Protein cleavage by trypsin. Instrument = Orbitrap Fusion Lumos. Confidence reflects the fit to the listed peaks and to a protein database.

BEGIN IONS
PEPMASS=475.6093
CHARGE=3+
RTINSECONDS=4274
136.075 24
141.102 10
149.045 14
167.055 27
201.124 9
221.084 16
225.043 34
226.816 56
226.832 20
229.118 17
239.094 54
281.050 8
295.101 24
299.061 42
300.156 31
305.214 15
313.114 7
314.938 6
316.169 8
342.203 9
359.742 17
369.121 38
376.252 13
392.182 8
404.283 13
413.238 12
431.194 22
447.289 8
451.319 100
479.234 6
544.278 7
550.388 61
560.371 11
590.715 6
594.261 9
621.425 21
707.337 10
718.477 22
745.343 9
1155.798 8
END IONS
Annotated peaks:
m/z 451.32: y(1)+ +K(tmtpro)
m/z 550.39: y(2)+ +V
m/z 621.43: y(3)+ +A
m/z 718.48: y(4)+ +P
m/z 359.74: y(4)++
m/z 229.12: b(2)+ +ID
m/z 342.20: b(3)+ +L
m/z 413.24: b(4)+ +A
m/z 544.28: b(5)+ +M
m/z 707.34: b(6)+ +Y
m/z 201.12: a(2)+
m/z 300.16: DLA internal
m/z 316.17: LAM internal
m/z 431.19: DLAM internal
m/z 479.23: LAMY internal
m/z 136.08: immonium Y
m/z 305.21: intact tag
Sequence: IDLAMYPAVK(tmtpro)
How sure: high
Lower-ranked matches: none in contention
Modified residues: a TMTpro tag on K10 | Elemental formula: C60[13C]7H110N12[15N]2O17S | Calculated mass: 1423.8070 Da | Cleavages seen: 8 of 9 | Order taken from the database: I1-D2